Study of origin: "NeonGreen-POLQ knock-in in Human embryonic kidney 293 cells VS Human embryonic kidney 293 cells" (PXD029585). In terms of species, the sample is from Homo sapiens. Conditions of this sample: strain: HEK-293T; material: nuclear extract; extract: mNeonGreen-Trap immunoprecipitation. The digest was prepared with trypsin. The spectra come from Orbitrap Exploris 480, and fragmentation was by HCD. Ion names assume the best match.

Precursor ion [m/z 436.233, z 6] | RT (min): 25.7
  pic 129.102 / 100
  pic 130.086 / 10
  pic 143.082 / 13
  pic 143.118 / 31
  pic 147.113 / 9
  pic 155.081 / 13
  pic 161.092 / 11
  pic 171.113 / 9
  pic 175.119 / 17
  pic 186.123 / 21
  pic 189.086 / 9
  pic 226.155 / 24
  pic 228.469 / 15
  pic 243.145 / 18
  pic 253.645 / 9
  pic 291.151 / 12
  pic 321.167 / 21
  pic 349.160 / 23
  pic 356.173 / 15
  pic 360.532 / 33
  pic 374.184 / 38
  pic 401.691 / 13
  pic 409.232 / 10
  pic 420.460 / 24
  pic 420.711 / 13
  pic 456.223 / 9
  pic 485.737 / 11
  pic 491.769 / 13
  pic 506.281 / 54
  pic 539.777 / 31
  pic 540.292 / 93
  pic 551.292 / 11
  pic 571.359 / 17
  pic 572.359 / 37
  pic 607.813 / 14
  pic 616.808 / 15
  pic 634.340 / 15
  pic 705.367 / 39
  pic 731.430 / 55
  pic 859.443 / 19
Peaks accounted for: 540.292 = y10++; 731.430 = y6; 506.281 = y4; 374.184 = b4; 360.532 = y10+++; 539.777 = b13++; 143.118 = internal GL-CO; 226.155 = internal PK; 349.160 = internal PGGH; 186.123 = internal GK; 243.145 = b3; 175.119 = y1; 634.340 = y12++; 616.808 = b15++; 356.173 = b4-H2O; 607.813 = b15-H2O++; 155.081 = internal PG; 491.769 = y9++; 161.092 = internal ST-CO; 409.232 = y3; 253.645 = y4++; 171.113 = internal GL; 189.086 = internal ST
Shortlist:
  GGKMPGGPKPGGGPGLSTPGGHPKPPHR - 0.90
PTMs: none; Chemical formula: C114H182N38O31S; Calculated mass: 2611.3554 Da; Source protein: Splicing factor, proline- and glutamine-rich (SFPQ, P23246); Taxon: Homo sapiens; Order not shown by the fragments: G1-K3, P5-G13, P14-G15, S17-T18, G20-H22, P23-K24, P26-H27